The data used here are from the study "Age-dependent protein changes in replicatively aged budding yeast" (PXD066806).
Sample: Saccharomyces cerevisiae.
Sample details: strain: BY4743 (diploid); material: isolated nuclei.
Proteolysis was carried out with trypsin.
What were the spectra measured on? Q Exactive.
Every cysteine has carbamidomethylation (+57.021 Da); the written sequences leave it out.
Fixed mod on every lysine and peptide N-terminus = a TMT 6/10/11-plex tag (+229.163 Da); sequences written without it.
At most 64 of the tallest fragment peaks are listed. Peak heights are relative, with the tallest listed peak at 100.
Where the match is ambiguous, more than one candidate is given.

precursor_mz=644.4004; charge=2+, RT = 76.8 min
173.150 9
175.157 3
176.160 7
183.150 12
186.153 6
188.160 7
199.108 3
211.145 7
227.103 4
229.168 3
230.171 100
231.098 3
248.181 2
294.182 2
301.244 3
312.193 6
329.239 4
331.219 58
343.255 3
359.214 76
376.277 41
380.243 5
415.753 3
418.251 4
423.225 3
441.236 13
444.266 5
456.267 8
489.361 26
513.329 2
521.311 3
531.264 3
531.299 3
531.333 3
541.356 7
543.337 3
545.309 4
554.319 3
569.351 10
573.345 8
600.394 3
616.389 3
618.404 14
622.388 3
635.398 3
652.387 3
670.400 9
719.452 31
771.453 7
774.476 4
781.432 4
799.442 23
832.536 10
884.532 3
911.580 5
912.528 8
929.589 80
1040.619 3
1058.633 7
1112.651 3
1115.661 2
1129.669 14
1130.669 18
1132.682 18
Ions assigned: 183.150: internal PL-CO; 211.145: internal PL; 230.171: intact tag; 231.098: internal TE; 294.182: internal PLT-H2O; 312.193: internal PLT; 331.219: a1; 359.214: b1; 376.277: y1; 441.236: internal PLTE; 456.267: b2; 489.361: y2; 541.356: a3; 554.319: internal PLTEI; 569.351: b3; 600.394: y3-H2O; 618.404: y3; 635.398: precursor-H2O++; 652.387: b4-H2O; 670.400: b4; 719.452: y4; 781.432: b5-H2O; 799.442: b5; 832.536: y5; 884.532: a6; 911.580: y6-H2O; 912.528: b6; 929.589: y6
Assignment: EPLTEIK
How sure: almost certain, 99%
Lower-ranked matches: nothing close
PTMs: only the fixed ones
Calculated mass: 1286.7851 Da
Explained intensity: 76%
Source protein: Large ribosomal subunit protein uL10 (RPP0, P05317)
Protein's organism: Saccharomyces cerevisiae
Stretches of unproven order: none